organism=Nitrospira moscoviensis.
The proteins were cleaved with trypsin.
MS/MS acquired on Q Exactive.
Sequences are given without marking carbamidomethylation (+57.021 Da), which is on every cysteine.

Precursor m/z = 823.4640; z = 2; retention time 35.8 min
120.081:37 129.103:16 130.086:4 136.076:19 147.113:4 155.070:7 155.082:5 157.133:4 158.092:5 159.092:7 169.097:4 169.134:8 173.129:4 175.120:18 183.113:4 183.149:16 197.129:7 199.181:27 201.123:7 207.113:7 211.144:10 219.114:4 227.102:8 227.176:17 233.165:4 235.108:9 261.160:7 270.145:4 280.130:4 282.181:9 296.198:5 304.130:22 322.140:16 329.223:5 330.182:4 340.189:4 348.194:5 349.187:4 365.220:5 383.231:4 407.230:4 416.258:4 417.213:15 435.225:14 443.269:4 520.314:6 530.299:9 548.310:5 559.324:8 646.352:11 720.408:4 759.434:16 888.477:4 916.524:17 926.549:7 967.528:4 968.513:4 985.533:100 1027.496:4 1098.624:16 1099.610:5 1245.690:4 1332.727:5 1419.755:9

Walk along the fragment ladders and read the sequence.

With m/z 823.4640 and charge 2+, the precursor has a neutral mass of 1644.913 Da.

The y ions, taken from the C-terminus, build up from water plus a proton (19.018):
y1 175.120: +156.102 = R
y3 349.187: +174.067 = a mass that would fit S + S
y5 559.324: +210.137 = a gap consistent with L/I + P
y6 646.352: +87.028 = S
y7 759.434: +113.082 = L/I
y8 888.477: +129.043 = E
y9 985.533: +97.056 = P
y10 1098.624: +113.091 = L/I
y11 1245.690: +147.066 = F
y12 1332.727: +87.037 = S
y13 1419.755: +87.028 = S
Delta (MH+ - last y): 226.17 = a mass that would fit L/I + L/I

Take a proton (1.007) as the start and read the b series from the N-terminus:
b2 227.176: +226.169 = a mass that would fit L/I + L/I
b 548.310: +321.134 = an open gap

These steps get as far as <gap 226.169>SSFLPELS<gap 210.137><gap 174.067>R, leaving the gaps open. Read L as L or I.

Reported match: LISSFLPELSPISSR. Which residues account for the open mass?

- LI: calculated 226.168, observed 226.169
- PI: calculated 210.137, observed 210.137
- SS: calculated 174.064, observed 174.067
Peptide mass: 1644.909 Da (calculated).

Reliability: firm
Ions assigned: 120.081 (F immonium), 158.092 (y1-NH3), 173.129 (int IS-CO), 175.120 (y1), 183.113 (int IS-H2O), 183.149 (int LP-CO), 199.181 (a2), 201.123 (int IS), 207.113 (int SF-CO), 211.144 (int LP), 227.102 (int PE), 227.176 (b2), 233.165 (int FL-CO), 235.108 (int SF), 261.160 (int FL), 296.198 (b3-H2O), 304.130 (int SSF-H2O), 322.140 (int SSF), 330.182 (int SFL-H2O), 340.189 (int LPE), 348.194 (int SFL), 349.187 (y3), 383.231 (b4-H2O), 435.225 (int ISSF), 520.314 (a5), 530.299 (b5-H2O), 548.310 (b5), 559.324 (y5), 646.352 (y6), 759.434 (y7), 888.477 (y8), 967.528 (y9-H2O), 968.513 (y9-NH3), 985.533 (y9), 1098.624 (y10), 1245.690 (y11), 1332.727 (y12), 1419.755 (y13)